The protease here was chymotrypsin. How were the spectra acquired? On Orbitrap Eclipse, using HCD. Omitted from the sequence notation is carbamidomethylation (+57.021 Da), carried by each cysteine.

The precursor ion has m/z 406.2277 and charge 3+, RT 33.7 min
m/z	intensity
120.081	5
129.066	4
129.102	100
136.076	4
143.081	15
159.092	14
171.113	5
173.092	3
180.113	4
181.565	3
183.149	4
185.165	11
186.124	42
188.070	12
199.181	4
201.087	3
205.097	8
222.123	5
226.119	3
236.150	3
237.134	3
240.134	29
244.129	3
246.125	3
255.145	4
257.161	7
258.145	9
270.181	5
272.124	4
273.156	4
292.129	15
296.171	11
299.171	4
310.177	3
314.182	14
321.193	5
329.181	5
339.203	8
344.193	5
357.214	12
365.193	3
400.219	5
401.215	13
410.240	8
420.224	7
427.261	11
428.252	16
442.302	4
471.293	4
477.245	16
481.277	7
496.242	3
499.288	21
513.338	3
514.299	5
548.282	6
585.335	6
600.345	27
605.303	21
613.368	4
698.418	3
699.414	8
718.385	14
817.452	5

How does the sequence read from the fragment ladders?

At charge 3+, a precursor m/z of 406.2277 gives a neutral mass of 1215.661 Da.

y ladder, read from the C-terminal end, beginning with water plus a proton (19.018):
y1 205.097: +186.079 = W
y2 292.129: +87.032 = S
y3 420.224: +128.095 = K
y4 477.245: +57.021 = G
y5 548.282: +71.037 = A
y6 605.303: +57.021 = G
y7 718.385: +113.082 = L/I
y8 817.452: +99.067 = V
Gap between the last y ion and the whole peptide (MH+): 399.22 = a gap that this step does not resolve

Reading the b ions from the N-terminus, with a proton (1.007) as the start:
b2 143.081: +142.074 = perhaps A + A
b3 272.124: +129.043 = E
b4 400.219: +128.095 = K
b5 499.288: +99.069 = V

What the steps support is <gap 142.074>EKVLGAGKSW; they leave the rest open. Each L may be isoleucine.

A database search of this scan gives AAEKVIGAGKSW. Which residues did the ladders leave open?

The gap of 142.074 is AA, calculated 142.074.
The whole peptide comes to 1215.661 Da, against 1215.661 measured.

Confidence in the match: near certain, 99%
Peak labels:
| m/z | ion |
|---|---|
| 205.097 | y1 |
| 292.129 | y2 |
| 420.224 | y3 |
| 477.245 | y4 |
| 548.282 | y5 |
| 605.303 | y6 |
| 718.385 | y7 |
| 817.452 | y8 |
| 143.081 | b2 |
| 272.124 | b3 |
| 400.219 | b4 |
| 499.288 | b5 |
| 481.277 | b5-H2O |
| 244.129 | a3 |
| 471.293 | a5 |
| 255.145 | internal GKS-H2O |
| 257.161 | internal AGK |
| 270.181 | internal VIG |
| 273.156 | internal GKS |
| 299.171 | internal IGAG |
| 314.182 | internal GAGK |
| 329.181 | internal AEK |
| 339.203 | internal EKV-H2O |
| 344.193 | internal AGKS |
| 357.214 | internal EKV |
| 428.252 | internal AEKV |
| 159.092 | Imm-W |